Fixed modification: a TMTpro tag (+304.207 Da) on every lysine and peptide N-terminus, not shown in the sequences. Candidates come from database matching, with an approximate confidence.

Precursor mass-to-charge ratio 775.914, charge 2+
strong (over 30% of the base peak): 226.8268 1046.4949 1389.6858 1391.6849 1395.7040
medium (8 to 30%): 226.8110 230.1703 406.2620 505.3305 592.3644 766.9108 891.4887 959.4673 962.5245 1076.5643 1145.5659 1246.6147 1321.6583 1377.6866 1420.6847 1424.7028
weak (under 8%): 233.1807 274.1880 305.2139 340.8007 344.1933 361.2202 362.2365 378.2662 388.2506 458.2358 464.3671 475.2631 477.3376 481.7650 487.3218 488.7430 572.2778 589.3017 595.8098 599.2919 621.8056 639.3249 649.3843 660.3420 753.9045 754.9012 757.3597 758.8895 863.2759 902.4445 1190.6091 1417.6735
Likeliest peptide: TVSGQNANNSVR
Probability correct: 0.99
Formula: C56[13C]7H108N20[15N]2O23 | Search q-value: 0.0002 | Protein: Vitamin B12-dependent ribonucleotide reductase (nrdJ, Q6MNP6) | Protein positions: 293-304 | Organism: Bdellovibrio bacteriovorus
What each peak is: {"y2": 274.1880, "cleaved tag": 305.2139, "y3-NH3": 344.1933, "y3": 361.2202, "a1": 378.2662, "b1": 406.2620, "y4-NH3": 458.2358, "y4": 475.2631, "a2": 477.3376, "b2-H2O": 487.3218, "b2": 505.3305, "y5-NH3": 572.2778, "y5": 589.3017, "b3": 592.3644, "b4": 649.3843, "y6": 660.3420, "y7-NH3": 757.3597, "prec-H2O++": 766.9108, "b6": 891.4887, "y8": 902.4445, "y9": 959.4673, "b7": 962.5245, "y10": 1046.4949, "b8": 1076.5643, "y11": 1145.5659, "b9": 1190.6091}

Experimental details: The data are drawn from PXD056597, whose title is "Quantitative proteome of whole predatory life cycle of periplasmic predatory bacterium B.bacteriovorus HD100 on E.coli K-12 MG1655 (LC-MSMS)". The origin of the sample is Bdellovibrio bacteriovorus HD100. Sample conditions: strain: HD100 and K-12 MG1655; material: cell pellet; genotype: wild type; medium: Ca/HEPES buffer. Protein cleavage by trypsin. These spectra were measured on Orbitrap Fusion Lumos.